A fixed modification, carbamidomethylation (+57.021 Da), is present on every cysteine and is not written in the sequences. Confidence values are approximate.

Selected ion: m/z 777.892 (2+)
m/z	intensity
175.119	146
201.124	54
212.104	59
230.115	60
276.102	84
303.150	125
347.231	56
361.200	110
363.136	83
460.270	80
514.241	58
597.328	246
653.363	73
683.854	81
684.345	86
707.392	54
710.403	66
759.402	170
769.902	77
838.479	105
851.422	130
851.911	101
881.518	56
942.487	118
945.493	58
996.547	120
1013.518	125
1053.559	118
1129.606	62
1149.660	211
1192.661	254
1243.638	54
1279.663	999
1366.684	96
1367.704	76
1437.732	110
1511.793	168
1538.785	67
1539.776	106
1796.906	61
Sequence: AGM[+15.9949]SPVDYTVK[+43.0058]SLK
Probability correct: 0.35
Neutral mass: 1553.769 Da
Assignments: 1192.661: y10, 996.547: y8, 276.102: b3, 363.136: b4, 212.104: b3-CH4SO, 347.231: y3, 881.518: y7

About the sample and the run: The biological source of the sample is Enterobacter cloacae. Conditions of this sample: strain: ATCC 23355; material: cell lysate; extract: streptavidin enrichment of click-labelled proteins. Enzyme used for proteolysis: trypsin. Spectrometer: Q Exactive Plus. The software merged each recognised isotope cluster into one peak at charge 1.